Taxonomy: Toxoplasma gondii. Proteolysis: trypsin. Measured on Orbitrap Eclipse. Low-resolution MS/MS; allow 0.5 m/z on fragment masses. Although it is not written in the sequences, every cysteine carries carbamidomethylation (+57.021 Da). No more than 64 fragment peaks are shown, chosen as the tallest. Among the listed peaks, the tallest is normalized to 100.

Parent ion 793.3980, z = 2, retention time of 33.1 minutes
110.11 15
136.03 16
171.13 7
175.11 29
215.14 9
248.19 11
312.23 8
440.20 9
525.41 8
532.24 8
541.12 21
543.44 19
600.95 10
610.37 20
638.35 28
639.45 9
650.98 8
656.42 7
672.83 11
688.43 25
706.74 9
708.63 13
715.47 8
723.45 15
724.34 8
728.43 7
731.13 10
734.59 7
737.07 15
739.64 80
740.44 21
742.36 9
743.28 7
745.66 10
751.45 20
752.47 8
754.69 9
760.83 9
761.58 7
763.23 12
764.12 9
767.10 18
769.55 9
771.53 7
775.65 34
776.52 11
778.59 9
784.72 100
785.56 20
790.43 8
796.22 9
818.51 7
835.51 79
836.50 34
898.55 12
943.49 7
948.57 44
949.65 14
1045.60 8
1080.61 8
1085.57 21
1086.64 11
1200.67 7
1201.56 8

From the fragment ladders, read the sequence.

The precursor at m/z 793.3980, charge 2+, has a neutral mass of 1584.781 Da.

y series read C-terminus first; origin at water plus a proton (19.018):
y1 175.11: +156.09 = R
y2 312.23: +137.12 = H
y3 440.20: +127.97 = K/Q
y5 688.43: +248.23 = tentatively F + T, or M(+15.99) + T, order unknown
y6 835.51: +147.08 = F
y7 948.57: +113.06 = L/I
y8 1085.57: +137.00 = H
y9 1200.67: +115.10 = D
Delta (MH+ - last y): 385.12 = an unresolved gap

b ladder (N-terminus first), start = proton (1.007):
b2 171.13: +170.12 = tentatively A + V, or G + L/I, order unknown
b(n) 638.35: +467.22 = an unresolved gap
b(n) 751.45: +113.10 = L/I
b(n) 898.55: +147.10 = F
b(n) 1045.60: +147.05 = F

Across the two ladders, b 171.13 to the complement of y 1200.67: 215.00 = tentatively K/Q + S, or N + T, order unknown
Across the two ladders, b 1045.60 to the complement of y 440.20: 101.00 = T

Reading, N- to C-terminus: (170.12 Da)(215.00 Da)DHLFFT(K/Q)HR (unresolved stretches are given as masses). I and L are not distinguished.

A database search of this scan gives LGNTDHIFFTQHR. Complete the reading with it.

LG weighs 170.106, for the gap of 170.12.
NT weighs 215.091, for the gap of 215.00.
Its calculated mass is 1584.780 Da, and the precursor gives 1584.781.

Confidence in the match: very high, 99%
Assignments:
110.11 imm(H)
171.13 b2
175.11 y1
312.23 y2
440.20 y3
543.44 y8++
600.95 y9++
610.37 a6
638.35 b6
639.45 b6 isotope
688.43 y5
708.63 y11++
723.45 a7
734.59 b7-NH3
737.07 y12++
751.45 b7
752.47 b7 isotope
784.72 precursor-H2O++
818.51 y6-NH3
835.51 y6
836.50 y6 isotope
898.55 b8
948.57 y7
949.65 y7 isotope
1045.60 b9
1085.57 y8
1086.64 y8 isotope
1200.67 y9